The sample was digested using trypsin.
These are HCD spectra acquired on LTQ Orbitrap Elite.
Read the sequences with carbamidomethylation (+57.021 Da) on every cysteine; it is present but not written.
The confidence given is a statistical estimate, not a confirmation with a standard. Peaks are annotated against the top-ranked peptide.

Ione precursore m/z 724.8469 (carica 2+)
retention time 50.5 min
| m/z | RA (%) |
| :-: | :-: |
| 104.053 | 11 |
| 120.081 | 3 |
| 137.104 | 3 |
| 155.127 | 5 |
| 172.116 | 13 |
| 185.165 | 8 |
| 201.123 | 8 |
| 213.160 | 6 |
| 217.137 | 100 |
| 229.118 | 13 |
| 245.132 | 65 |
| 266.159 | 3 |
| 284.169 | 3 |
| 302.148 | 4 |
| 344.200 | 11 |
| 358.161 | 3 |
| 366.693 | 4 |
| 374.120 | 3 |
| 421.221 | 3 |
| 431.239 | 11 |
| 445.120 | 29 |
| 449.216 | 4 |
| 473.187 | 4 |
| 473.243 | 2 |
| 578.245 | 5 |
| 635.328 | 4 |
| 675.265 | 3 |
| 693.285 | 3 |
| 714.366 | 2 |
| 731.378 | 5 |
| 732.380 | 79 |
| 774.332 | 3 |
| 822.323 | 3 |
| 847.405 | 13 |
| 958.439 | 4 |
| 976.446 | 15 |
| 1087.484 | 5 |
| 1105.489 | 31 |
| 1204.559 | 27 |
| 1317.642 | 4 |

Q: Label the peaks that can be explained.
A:
155.127	y1 +K[+8.0142]
284.169	y2 +E
431.239	y3 +F
635.328	y5 +GF
732.380	y6 +P
366.693	y6++
847.405	y7 +D
976.446	y8 +E
1105.489	y9 +E
1204.559	y10 +V
1317.642	y11 +L
245.132	b2 +ML
344.200	b3 +V
473.243	b4 +E
266.159	y2-H2O
714.366	y6-H2O
958.439	y8-H2O
1087.484	y9-H2O
217.137	a2
185.165	LV-CO internal
201.123	VE-CO internal
213.160	LV internal
229.118	VE internal
302.148	PGF internal
358.161	VEE internal
374.120	EED internal
449.216	PGFF internal
473.187	VEED internal
104.053	Imm-M
120.081	Imm-F

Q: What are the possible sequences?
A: {"MLVEEDPGFFEK[+8.0142]": "secure, 99%"}